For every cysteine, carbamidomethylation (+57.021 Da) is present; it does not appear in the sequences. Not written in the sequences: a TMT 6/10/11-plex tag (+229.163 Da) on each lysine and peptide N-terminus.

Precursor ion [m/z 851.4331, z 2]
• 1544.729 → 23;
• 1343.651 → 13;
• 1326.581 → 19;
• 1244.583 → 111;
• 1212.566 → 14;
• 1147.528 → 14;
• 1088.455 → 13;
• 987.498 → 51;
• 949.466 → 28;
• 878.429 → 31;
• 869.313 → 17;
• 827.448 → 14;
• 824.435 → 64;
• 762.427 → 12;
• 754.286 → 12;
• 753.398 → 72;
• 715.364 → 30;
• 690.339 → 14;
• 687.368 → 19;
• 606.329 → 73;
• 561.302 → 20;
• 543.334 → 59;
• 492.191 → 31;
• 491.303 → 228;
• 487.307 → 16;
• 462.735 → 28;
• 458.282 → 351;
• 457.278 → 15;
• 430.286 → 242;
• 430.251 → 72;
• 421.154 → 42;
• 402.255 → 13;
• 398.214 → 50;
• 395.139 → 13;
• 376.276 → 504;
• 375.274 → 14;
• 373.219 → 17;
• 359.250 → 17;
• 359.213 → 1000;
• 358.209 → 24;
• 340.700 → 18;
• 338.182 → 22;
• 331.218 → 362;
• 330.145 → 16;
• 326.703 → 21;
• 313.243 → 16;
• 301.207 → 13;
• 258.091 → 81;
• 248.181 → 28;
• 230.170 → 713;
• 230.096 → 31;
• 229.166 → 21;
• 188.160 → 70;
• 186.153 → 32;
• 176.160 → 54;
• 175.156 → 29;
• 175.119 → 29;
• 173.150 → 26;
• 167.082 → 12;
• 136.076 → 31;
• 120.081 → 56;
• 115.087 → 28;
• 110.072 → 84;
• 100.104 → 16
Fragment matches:
- 376.276: y1
- 491.303: y2
- 606.329: y3
- 753.398: y4
- 824.435: y5
- 987.498: y6
- 1147.528: y7
- 1244.583: y8
- 1343.651: y9
- 359.213: b1
- 458.282: b2
- 715.364: b4
- 878.429: b5
- 949.466: b6
- 1326.581: b9
- 359.250: y1-NH3
- 331.218: a1
- 430.286: a2
- 687.368: a4
- 230.096: int(PC-CO)
- 258.091: int(PC)
- 395.139: int(CYA)
- 421.154: int(PCY)
- 492.191: int(PCYA)
- 754.286: int(PCYAFD)
- 120.081: imm F
- 136.076: imm Y
- 230.170: tag ion
Plausible peptides:
- EVPCYAFDDK	0.99
Modifications: only the fixed ones
Elemental formula: C71[13C]8H118N14[15N]2O23S
Precursor mass error: +1.8 ppm
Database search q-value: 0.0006
Species: Mus musculus
Neutral mass: 1700.852 Da
Order not shown by the fragments: none

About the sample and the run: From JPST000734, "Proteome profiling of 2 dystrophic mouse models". Species sampled: Mus musculus. Conditions of this sample: strain: C57BL/6 background; material: tibialis anterior muscle; health: mixed: healthy and Duchenne muscular dystrophy models; multiplexed genotypes: wild type, mdx, mdx52 (3 mice each); fraction: IEF fraction 22. Proteolysis: trypsin. Fragment spectra were generated by HCD and measured on Q Exactive.